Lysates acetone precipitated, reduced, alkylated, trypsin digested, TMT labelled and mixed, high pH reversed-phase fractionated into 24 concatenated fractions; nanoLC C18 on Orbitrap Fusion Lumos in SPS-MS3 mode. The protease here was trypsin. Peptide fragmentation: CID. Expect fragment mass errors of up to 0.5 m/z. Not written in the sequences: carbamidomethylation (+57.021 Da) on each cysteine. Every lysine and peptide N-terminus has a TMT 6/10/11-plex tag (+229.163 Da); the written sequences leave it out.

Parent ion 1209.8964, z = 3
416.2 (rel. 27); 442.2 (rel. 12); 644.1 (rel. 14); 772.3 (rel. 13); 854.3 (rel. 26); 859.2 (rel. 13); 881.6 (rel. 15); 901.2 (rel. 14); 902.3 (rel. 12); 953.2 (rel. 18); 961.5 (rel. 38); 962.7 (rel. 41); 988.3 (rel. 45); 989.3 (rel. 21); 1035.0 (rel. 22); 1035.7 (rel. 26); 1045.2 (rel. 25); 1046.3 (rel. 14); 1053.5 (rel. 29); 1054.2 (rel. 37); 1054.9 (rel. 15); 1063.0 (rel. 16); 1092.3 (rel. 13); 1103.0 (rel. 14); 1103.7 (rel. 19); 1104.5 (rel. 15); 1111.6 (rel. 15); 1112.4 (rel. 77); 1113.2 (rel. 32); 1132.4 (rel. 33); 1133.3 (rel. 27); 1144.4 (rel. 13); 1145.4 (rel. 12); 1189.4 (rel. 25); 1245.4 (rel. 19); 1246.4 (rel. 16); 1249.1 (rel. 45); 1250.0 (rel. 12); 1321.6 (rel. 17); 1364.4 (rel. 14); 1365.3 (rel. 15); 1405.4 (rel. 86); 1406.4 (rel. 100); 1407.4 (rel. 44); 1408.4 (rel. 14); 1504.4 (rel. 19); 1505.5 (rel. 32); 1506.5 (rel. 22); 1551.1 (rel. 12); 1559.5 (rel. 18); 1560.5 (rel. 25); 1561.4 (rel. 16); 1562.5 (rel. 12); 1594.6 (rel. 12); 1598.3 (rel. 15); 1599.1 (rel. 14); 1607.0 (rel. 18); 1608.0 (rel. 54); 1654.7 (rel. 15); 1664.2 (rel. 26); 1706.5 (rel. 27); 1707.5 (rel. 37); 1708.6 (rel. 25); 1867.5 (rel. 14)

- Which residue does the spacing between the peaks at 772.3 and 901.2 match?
  It works out to 128.9, which fits glutamate (E) (residue mass 129.0).

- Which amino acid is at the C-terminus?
  R, arginine.

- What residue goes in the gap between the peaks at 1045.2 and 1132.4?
  Peak-to-peak difference 87.2; matches serine (S), residue mass 87.0.

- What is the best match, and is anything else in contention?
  {"IVCEQEGSGPCLFCGSLVCTNEEQDILQR": "99%"}

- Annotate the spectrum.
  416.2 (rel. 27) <y3>; 442.2 (rel. 12) <b2>; 644.1 (rel. 14) <y5>; 772.3 (rel. 13) <y6>; 854.3 (rel. 26) <?>; 859.2 (rel. 13) <b5>; 881.6 (rel. 15) <y15++>; 901.2 (rel. 14) <y7>; 902.3 (rel. 12) <?>; 953.2 (rel. 18) <?>; 961.5 (rel. 38) <y16++>; 962.7 (rel. 41) <b15++>; 988.3 (rel. 45) <b6>; 989.3 (rel. 21) <b6 M+1>; 1035.0 (rel. 22) <y17++>; 1035.7 (rel. 26) <?>; 1045.2 (rel. 25) <b7>; 1046.3 (rel. 14) <b7 M+1>; 1053.5 (rel. 29) <b17-H2O++>; 1054.2 (rel. 37) <?>; 1054.9 (rel. 15) <?>; 1063.0 (rel. 16) <?>; 1092.3 (rel. 13) <?>; 1103.0 (rel. 14) <b18-H2O++>; 1103.7 (rel. 19) <?>; 1104.5 (rel. 15) <?>; 1111.6 (rel. 15) <?>; 1112.4 (rel. 77) <b18++>; 1113.2 (rel. 32) <?>; 1132.4 (rel. 33) <b8>; 1133.3 (rel. 27) <b8 M+1>; 1144.4 (rel. 13) <y9>; 1145.4 (rel. 12) <?>; 1189.4 (rel. 25) <b9>; 1245.4 (rel. 19) <y10>; 1246.4 (rel. 16) <y10 M+1>; 1249.1 (rel. 45) <?>; 1250.0 (rel. 12) <?>; 1321.6 (rel. 17) <?>; 1364.4 (rel. 14) <b22++>; 1365.3 (rel. 15) <?>; 1405.4 (rel. 86) <y11>; 1406.4 (rel. 100) <?>; 1407.4 (rel. 44) <?>; 1408.4 (rel. 14) <?>; 1504.4 (rel. 19) <y12>; 1505.5 (rel. 32) <?>; 1506.5 (rel. 22) <?>; 1551.1 (rel. 12) <?>; 1559.5 (rel. 18) <b12>; 1560.5 (rel. 25) <?>; 1561.4 (rel. 16) <?>; 1562.5 (rel. 12) <?>; 1594.6 (rel. 12) <?>; 1598.3 (rel. 15) <?>; 1599.1 (rel. 14) <?>; 1607.0 (rel. 18) <b26++>; 1608.0 (rel. 54) <?>; 1654.7 (rel. 15) <?>; 1664.2 (rel. 26) <?>; 1706.5 (rel. 27) <b13>; 1707.5 (rel. 37) <?>; 1708.6 (rel. 25) <?>; 1867.5 (rel. 14) <?>